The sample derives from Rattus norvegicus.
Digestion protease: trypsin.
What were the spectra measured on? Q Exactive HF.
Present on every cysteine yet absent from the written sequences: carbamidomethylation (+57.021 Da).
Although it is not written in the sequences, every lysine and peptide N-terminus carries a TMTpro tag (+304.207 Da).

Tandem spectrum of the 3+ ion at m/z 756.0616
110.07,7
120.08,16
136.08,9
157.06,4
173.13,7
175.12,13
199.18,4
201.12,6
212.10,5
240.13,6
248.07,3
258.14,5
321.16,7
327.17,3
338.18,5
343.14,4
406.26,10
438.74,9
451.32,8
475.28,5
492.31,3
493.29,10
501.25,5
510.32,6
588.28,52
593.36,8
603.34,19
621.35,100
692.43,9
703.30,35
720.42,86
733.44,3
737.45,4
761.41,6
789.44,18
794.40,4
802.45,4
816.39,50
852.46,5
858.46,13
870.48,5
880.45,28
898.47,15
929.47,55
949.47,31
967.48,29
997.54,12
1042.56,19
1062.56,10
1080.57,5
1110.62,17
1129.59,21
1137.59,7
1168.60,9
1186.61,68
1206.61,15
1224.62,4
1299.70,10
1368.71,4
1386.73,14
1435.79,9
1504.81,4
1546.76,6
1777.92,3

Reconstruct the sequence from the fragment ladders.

The neutral mass of the precursor (m/z 756.0616, 3+) is 2265.163 Da.

y ladder from the C-terminus, baseline water + proton = 19.018:
y1 175.12: +156.10 = R
y2 338.18: +163.06 = Y
y3 501.25: +163.07 = Y
y4 588.28: +87.03 = S
y5 703.30: +115.02 = D
y6 816.39: +113.09 = L/I
y7 929.47: +113.08 = L/I
y8 1042.56: +113.09 = L/I
y9 1129.59: +87.03 = S
y10 1186.61: +57.02 = G
y11 1299.70: +113.09 = L/I
y12 1386.73: +87.03 = S
y13 1546.76: +160.03 = C(+57.02)
Spacing between the final y ion and MH+: 719.41 = a stretch of undetermined residues

b-ion series, N-terminus onward, starting at 1.007 (a proton):
b1 406.26: +405.25 = T with the terminal +304.21
b2 493.29: +87.03 = S
b3 621.35: +128.06 = Q
b4 720.42: +99.07 = V
b5 880.45: +160.03 = C(+57.02)
b6 967.48: +87.03 = S
b7 1080.57: +113.09 = L/I
b8 1137.59: +57.02 = G
b9 1224.62: +87.03 = S

Answer: the peptide is TSQVCSLGSLLLDSYYR, with calculated mass 2265.164 Da. Telling L from I takes more than these masses.

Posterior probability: 99%
Marked peaks:
| m/z | ion |
|---|---|
| 621.35 | b3 |
| 720.42 | b4 |
| 1186.61 | y10 |
| 929.47 | y7 |
| 588.28 | y4 |
| 816.39 | y6 |
| 703.30 | y5 |
| 949.47 | b6-H2O |
| 967.48 | b6 |
| 880.45 | b5 |
| 1129.59 | y9 |
| 1042.56 | y8 |
| 603.34 | b3-H2O |
| 1206.61 | b9-H2O |
| 1386.73 | y12 |
| 175.12 | y1 |
| 1062.56 | b7-H2O |
| 1299.70 | y11 |
| 493.29 | b2 |
| 406.26 | b1 |
| 1168.60 | y10-H2O |
| 136.08 | Y immonium |
| 692.43 | a4 |
| 593.36 | a3 |
| 173.13 | SL-CO internal |
| 321.16 | y2-NH3 |
| 1137.59 | b8 |
| 240.13 | SLG-H2O internal |
| 1546.76 | y13 |
| 201.12 | SL internal |
| 475.28 | b2-H2O |
| 338.18 | y2 |
| 501.25 | y3 |
| 1080.57 | b7 |
| 852.46 | a5 |
| 258.14 | SLG internal |
| 1224.62 | b9 |
| 1368.71 | y12-H2O |
| 248.07 | CS internal |